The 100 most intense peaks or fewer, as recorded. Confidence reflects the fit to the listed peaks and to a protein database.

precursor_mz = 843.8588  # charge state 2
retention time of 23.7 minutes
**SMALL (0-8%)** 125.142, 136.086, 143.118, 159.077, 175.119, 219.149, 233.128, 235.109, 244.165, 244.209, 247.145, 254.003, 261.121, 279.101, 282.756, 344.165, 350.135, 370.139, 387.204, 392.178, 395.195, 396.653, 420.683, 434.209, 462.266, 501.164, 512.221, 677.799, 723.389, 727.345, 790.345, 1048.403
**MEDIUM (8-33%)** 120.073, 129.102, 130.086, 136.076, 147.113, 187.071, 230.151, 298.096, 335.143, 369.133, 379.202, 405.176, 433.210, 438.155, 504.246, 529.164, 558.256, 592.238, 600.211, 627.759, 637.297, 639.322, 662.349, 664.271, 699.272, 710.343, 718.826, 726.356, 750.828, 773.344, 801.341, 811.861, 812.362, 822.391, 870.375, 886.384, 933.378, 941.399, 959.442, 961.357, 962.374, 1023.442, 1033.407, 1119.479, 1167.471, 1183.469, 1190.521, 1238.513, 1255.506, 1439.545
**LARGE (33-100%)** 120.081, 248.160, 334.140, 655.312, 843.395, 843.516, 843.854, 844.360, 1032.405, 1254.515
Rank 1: ADFVAC(cam)HC(cam)APYM(ox)TK
Probability correct: 99%
Molecular formula: C72H107N19O22S3 | Monoisotopic mass: 1685.7000 Da
Interpreted peaks: y1+ at 147.11; y2+ at 248.16; y3+ at 395.20; y4+ at 558.26; y5+ at 655.31; y6+ at 726.36; y7+ at 886.38; y8+ at 1023.44; y8++ at 512.22; y9+ at 1183.47; y9++ at 592.24; y10+ at 1254.52; y10++ at 627.76; y12++ at 750.83; b2+ at 187.07; b3+ at 334.14; b4+ at 433.21; b5+ at 504.25; b6+ at 664.27; b7+ at 801.34; b8+ at 961.36; b9+ at 1032.41; b12+ at 1439.55; y1-H2O+ at 129.10; y1-NH3+ at 130.09; y2-H2O+ at 230.15; y5-H2O+ at 637.30; y6-CH4SO+ at 662.35; y8-CH4SO+ at 959.44; y9-CH4SO+ at 1119.48; y12-CH4SO++ at 718.83; a2+ at 159.08; a7+ at 773.34; precursor-CH4SO++ at 811.86; precursor++ at 843.85; int FV-CO at 219.15; int FV at 247.15; int C(cam)H at 298.10; int AC(cam)H at 369.13; int AC(cam)HC(cam) at 529.16; F immonium at 120.08; Y immonium at 136.08; b3+ isotope at 335.14; b4+ isotope at 434.21; precursor-CH4SO++ isotope at 812.36; precursor++ isotope at 844.36; b9+ isotope at 1033.41

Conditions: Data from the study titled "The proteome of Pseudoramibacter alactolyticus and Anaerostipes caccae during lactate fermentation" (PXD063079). The study's record names Anaerostipes caccae and Pseudoramibacter alactolyticus. Sample details: material: cells; time: mid-exponential phase. Proteins were subjected to digestion with trypsin. Note that the data were acquired on Q Exactive with HCD fragmentation.